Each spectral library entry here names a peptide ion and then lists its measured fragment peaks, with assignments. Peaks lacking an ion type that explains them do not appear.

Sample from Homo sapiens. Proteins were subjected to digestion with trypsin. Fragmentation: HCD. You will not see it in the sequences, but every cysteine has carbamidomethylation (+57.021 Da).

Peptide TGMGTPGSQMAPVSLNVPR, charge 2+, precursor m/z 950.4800
#1 [175.119,25%] "y1"
#2 [242.113,11%] "int. PGS"
#3 [255.145,6%] "y2-NH3"
#4 [262.118,9%] "a3"
#5 [272.171,30%] "y2"
#6 [370.170,15%] "int. PGSQ"
#7 [430.176,20%] "b5-H2O"
#8 [448.185,5%] "b5"
#9 [485.282,10%] "y4"
#10 [501.212,12%] "int. PGSQM"
#11 [572.247,17%] "int. PGSQMA"
#12 [584.244,5%] "b7-H2O"
#13 [685.404,20%] "y6"
#14 [717.874,4%] "y14-H2O++"
#15 [718.371,5%] "y14-NH3++"
#16 [726.883,77%] "y14++"
#17 [777.405,5%] "y15++"
#18 [799.330,4%] "b9-H2O"
#19 [881.520,100%] "y8"
#20 [952.560,34%] "y9"
#21 [1083.594,32%] "y10"
#22 [1298.688,11%] "y12"
#23 [1355.700,16%] "y13"
#24 [1452.758,92%] "y14"
Posterior probability: 99%

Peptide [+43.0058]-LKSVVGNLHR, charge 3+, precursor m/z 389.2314
#1 [84.081,40%] "K-NH3 immonium"
#2 [86.097,100%] "L/I immonium"
#3 [87.056,10%] "N immonium"
#4 [110.071,8%] "H immonium"
#5 [129.102,29%] "a1"
#6 [157.097,2%] "b1"
#7 [158.092,3%] "y1-NH3"
#8 [159.113,56%] "int. SV-CO"
#9 [172.072,2%] "int. GN"
#10 [175.119,36%] "y1"
#11 [187.108,25%] "int. SV"
#12 [213.133,3%] "y3++"
#13 [268.166,8%] "b2-NH3"
#14 [270.154,2%] "y4++"
#15 [285.191,8%] "b2"
#16 [286.175,2%] "int. SVV"
#17 [298.667,7%] "y5++"
#18 [312.177,15%] "y2"
#19 [348.200,16%] "y6++"
#20 [372.224,2%] "b3"
#21 [425.260,11%] "y3"
#22 [432.740,2%] "y8-NH3++"
#23 [441.249,8%] "y8++"
#24 [453.280,2%] "b4-H2O"
#25 [471.296,2%] "b4"
#26 [539.302,7%] "y4"
#27 [579.300,7%] "y5-NH3"
#28 [596.325,44%] "y5"
#29 [678.365,5%] "y6-NH3"
#30 [695.391,42%] "y6"
Posterior probability: 99%

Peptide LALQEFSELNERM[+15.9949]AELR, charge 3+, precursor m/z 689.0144
#1 [101.072,9%] "Q immonium"
#2 [102.055,4%] "E immonium"
#3 [104.053,10%] "M immonium"
#4 [120.081,35%] "F immonium"
#5 [157.134,30%] "a2"
#6 [175.119,15%] "y1"
#7 [185.128,47%] "b2"
#8 [201.087,4%] "int. AE"
#9 [235.109,9%] "int. FS"
#10 [242.150,20%] "int. LQ"
#11 [288.205,13%] "y2"
#12 [298.214,10%] "b3"
#13 [313.188,3%] "int. ALQ"
#14 [371.192,7%] "int. LQE"
#15 [574.304,4%] "y9++"
#16 [627.647,7%] "y15+++"
#17 [638.830,9%] "y10++"
#18 [650.342,11%] "y11-CH4SO++"
#19 [673.334,3%] "y11-H2O++"
#20 [682.334,30%] "y11++"
#21 [723.871,18%] "y12-CH4SO++"
#22 [755.870,65%] "y12++"
#23 [788.392,36%] "y13-CH4SO++"
#24 [811.394,5%] "y13-H2O++"
#25 [820.392,100%] "y13++"
#26 [852.421,30%] "y14-CH4SO++"
#27 [875.417,10%] "y14-H2O++"
#28 [875.907,28%] "y14-NH3++"
#29 [884.424,71%] "y14++"
#30 [908.964,24%] "y15-CH4SO++"
#31 [940.962,42%] "y15++"
#32 [976.487,22%] "y16++"
Posterior probability: 99%

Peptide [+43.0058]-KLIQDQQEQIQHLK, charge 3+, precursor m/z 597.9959
#1 [129.102,61%] "y1-H2O"
#2 [130.086,37%] "y1-NH3"
#3 [144.113,31%] "a1"
#4 [147.113,54%] "y1"
#5 [242.150,48%] "int. IQ"
#6 [244.092,35%] "int. QD"
#7 [251.150,20%] "int. HL"
#8 [257.197,37%] "a2"
#9 [260.197,36%] "y2"
#10 [268.165,82%] "b2-NH3"
#11 [285.191,29%] "b2"
#12 [357.177,22%] "int. IQD"
#13 [372.150,21%] "int. QDQ"
#14 [379.207,27%] "int. IQH"
#15 [381.249,22%] "b3-NH3"
#16 [397.256,58%] "y3"
#17 [398.276,33%] "b3"
#18 [492.295,35%] "int. IQHL"
#19 [503.772,16%] "y8-NH3++"
#20 [507.302,18%] "y4-H2O"
#21 [508.287,31%] "y4-NH3"
#22 [525.316,54%] "y4"
#23 [526.327,32%] "b4"
#24 [567.310,47%] "y9-H2O++"
#25 [567.806,50%] "y9-NH3++"
#26 [633.825,48%] "y10++"
#27 [634.339,45%] "b10++"
#28 [638.399,49%] "y5"
#29 [641.354,20%] "b5"
#30 [688.847,42%] "y11-H2O++"
#31 [689.342,96%] "y11-NH3++"
#32 [697.856,52%] "y11++"
#33 [698.362,56%] "b11++"
#34 [745.396,39%] "y12-H2O++"
#35 [745.886,23%] "y12-NH3++"
#36 [746.390,29%] "y12-NH3++ isotope"
#37 [749.428,30%] "y6-NH3"
#38 [754.394,100%] "y12++"
#39 [766.457,41%] "y6"
#40 [877.482,24%] "y7-H2O"
#41 [895.495,64%] "y7"
#42 [897.490,15%] "b7"
#43 [1006.528,21%] "y8-NH3"
#44 [1023.558,35%] "y8"
#45 [1249.603,16%] "y10-NH3"
#46 [1266.641,32%] "y10"
Posterior probability: 99%

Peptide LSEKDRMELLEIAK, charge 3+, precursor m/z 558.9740
#1 [129.102,100%] "y1-H2O"
#2 [130.086,69%] "y1-NH3"
#3 [147.113,72%] "y1"
#4 [173.129,46%] "a2"
#5 [183.113,8%] "b2-H2O"
#6 [189.087,7%] "int. SE-CO"
#7 [199.072,5%] "int. SE-H2O"
#8 [200.140,24%] "y2-H2O"
#9 [201.123,40%] "b2"
#10 [215.138,9%] "int. EL-CO"
#11 [217.081,7%] "int. SE"
#12 [218.150,75%] "y2"
#13 [243.134,21%] "int. EL"
#14 [312.154,7%] "b3-H2O"
#15 [331.234,49%] "y3"
#16 [356.218,7%] "int. ELL"
#17 [442.270,5%] "y4-H2O"
#18 [460.276,16%] "y4"
#19 [486.232,7%] "b8-H2O++"
#20 [495.240,16%] "b8++"
#21 [521.279,66%] "y13+++"
#22 [542.775,7%] "b9-H2O++"
#23 [552.974,23%] "parent-H2O+++"
#24 [573.360,19%] "y5"
#25 [608.324,9%] "b10++"
#26 [609.328,39%] "y10++"
#27 [663.841,15%] "b11-H2O++"
#28 [664.344,19%] "b11-H2O++ isotope"
#29 [672.848,43%] "b11++"
#30 [686.439,19%] "y6"
#31 [729.388,27%] "b6"
#32 [737.901,55%] "y12++"
#33 [772.405,19%] "y13-H2O++"
#34 [781.415,100%] "y13++"
#35 [815.483,5%] "y7"
#36 [989.477,19%] "b8"
#37 [1102.563,21%] "b9"
#38 [1344.678,21%] "b11"
Posterior probability: 99%

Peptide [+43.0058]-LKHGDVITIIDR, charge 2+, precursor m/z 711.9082
#1 [110.072,59%] "H immonium"
#2 [112.087,3%] "R-NH3 immonium"
#3 [129.102,25%] "a1"
#4 [158.092,4%] "y1-NH3"
#5 [175.119,41%] "y1"
#6 [187.144,5%] "int. IT-CO"
#7 [195.088,11%] "int. HG"
#8 [197.128,2%] "int. IT-H2O"
#9 [199.180,8%] "int. II-CO"
#10 [201.123,5%] "int. ID-CO"
#11 [215.139,5%] "int. IT"
#12 [227.175,5%] "int. II"
#13 [229.119,4%] "int. ID"
#14 [268.164,7%] "b2-NH3"
#15 [285.193,10%] "b2"
#16 [290.146,4%] "y2"
#17 [310.115,8%] "int. HGD"
#18 [403.230,5%] "y3"
#19 [405.224,11%] "b3-NH3"
#20 [409.182,7%] "int. HGDV"
#21 [422.249,7%] "b3"
#22 [560.813,3%] "y10-H2O++"
#23 [561.304,4%] "y10-NH3++"
#24 [569.815,100%] "y10++"
#25 [617.364,11%] "y5"
#26 [633.860,10%] "y11++"
#27 [703.394,17%] "parent-NH3++"
#28 [730.449,11%] "y6"
#29 [829.520,12%] "y7"
#30 [944.542,12%] "y8"
#31 [1001.563,54%] "y9"
#32 [1003.551,4%] "b9-NH3"
#33 [1138.619,36%] "y10"
Posterior probability: 99%